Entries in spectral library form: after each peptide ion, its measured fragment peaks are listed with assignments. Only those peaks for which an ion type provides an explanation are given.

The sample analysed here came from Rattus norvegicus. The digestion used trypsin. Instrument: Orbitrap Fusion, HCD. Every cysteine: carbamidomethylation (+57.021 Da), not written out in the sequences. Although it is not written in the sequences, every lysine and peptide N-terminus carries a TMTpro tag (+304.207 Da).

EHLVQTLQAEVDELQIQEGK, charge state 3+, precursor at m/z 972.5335
197.128 : 8 [internal-TL-H2O], 200.103 : 5 [internal-QA],
201.087 : 4 [internal-AE], 212.103 : 7 [internal-QT-H2O],
214.155 : 5 [internal-LQ-CO], 215.103 : 4 [internal-VD],
215.139 : 3 [internal-TL], 230.113 : 5 [internal-QT],
242.150 : 18 [internal-LQ], 245.077 : 11 [internal-DE],
286.161 : 18 [b_2++], 305.214 : 13 [tag ion],
329.145 : 10 [internal-QAE], 342.703 : 33 [b_3++],
343.197 : 4 [internal-QTL], 344.145 : 8 [internal-EVD],
353.182 : 7 [internal-ELQ-H2O], 358.161 : 6 [internal-DEL],
371.192 : 3 [internal-ELQ], 374.219 : 4 [y_4-H2O++],
392.238 : 24 [b_4++], 434.257 : 19 [b_1],
442.229 : 4 [internal-LQAE], 442.269 : 6 [internal-LVQT],
451.320 : 19 [y_1], 456.267 : 50 [b_5++],
471.256 : 3 [internal-QTLQ], 486.219 : 3 [internal-DELQ],
497.785 : 100 [b_6-H2O++], 506.791 : 48 [b_6++],
508.341 : 69 [y_2], 543.320 : 6 [a_2],
554.327 : 27 [b_7-H2O++], 563.332 : 22 [b_7++],
571.315 : 46 [b_2], 618.357 : 6 [b_8-H2O++],
618.850 : 5 [b_8-NH3++], 619.373 : 9 [y_3-H2O],
627.362 : 66 [b_8++], 637.383 : 44 [y_3],
653.874 : 4 [b_9-H2O++], 654.368 : 7 [b_9-NH3++],
656.405 : 11 [a_3], 662.880 : 48 [b_9++],
684.399 : 51 [b_3], 718.889 : 6 [b_10-NH3++],
727.401 : 41 [b_10++], 747.431 : 9 [y_4-H2O],
748.416 : 20 [y_4-NH3], 755.473 : 5 [a_4],
765.442 : 46 [y_4], 776.936 : 8 [b_11++],
783.468 : 50 [b_4], 825.938 : 5 [b_12-NH3++],
834.449 : 20 [b_12++], 878.526 : 33 [y_5],
898.970 : 16 [b_13++], 911.526 : 29 [b_5],
988.572 : 3 [y_6-H2O], 989.559 : 6 [y_6-NH3],
994.562 : 13 [b_6-H2O], 1006.584 : 13 [y_6],
1012.573 : 11 [b_6], 1097.662 : 4 [a_7],
1107.647 : 9 [b_7-H2O], 1119.668 : 5 [y_7],
1125.657 : 13 [b_7], 1253.716 : 9 [b_8],
1324.754 : 4 [b_9], 1363.740 : 4 [y_9],
1453.794 : 4 [b_10]
Estimated probability: 99%